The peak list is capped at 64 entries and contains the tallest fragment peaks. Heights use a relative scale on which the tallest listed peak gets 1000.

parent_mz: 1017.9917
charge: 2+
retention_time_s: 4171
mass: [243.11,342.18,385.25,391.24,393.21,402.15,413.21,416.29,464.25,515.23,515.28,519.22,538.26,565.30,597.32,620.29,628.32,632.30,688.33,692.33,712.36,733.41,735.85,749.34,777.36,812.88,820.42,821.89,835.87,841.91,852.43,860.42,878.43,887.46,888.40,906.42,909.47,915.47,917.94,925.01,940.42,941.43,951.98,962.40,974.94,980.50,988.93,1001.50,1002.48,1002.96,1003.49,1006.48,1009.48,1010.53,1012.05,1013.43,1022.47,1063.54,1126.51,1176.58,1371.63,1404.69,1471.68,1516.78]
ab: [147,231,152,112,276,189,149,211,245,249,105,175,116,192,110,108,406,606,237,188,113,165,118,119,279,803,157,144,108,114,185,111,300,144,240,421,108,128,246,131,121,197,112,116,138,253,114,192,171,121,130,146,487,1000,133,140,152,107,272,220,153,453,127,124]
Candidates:
1) GNAVANNQDELSSAVTALGGF | high
Modifications: none | Chemical formula: C85H135N25O33 | Explained intensity: 18% | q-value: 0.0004 | Observed mass: 2033.969 Da | Cleavage: one end was not made by the enzyme | Order taken from the database: G1-A3, N6-E10, S12-A14, L18-F21
Peak annotations: 1009.48: precursor-NH3^2+, 393.21: y4, 1126.51: b11, 464.25: y5, 342.18: b4, 565.30: y6, 1371.63: b14, 413.21: b5, 243.11: b3, 1013.43: b10, 909.47: y10

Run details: Sample from Arabidopsis thaliana. Conditions of this sample: extract: IgG bead affinity purification, in-gel tryptic digest. Digestion enzyme: trypsin. Tandem mass spectra were obtained on maXis.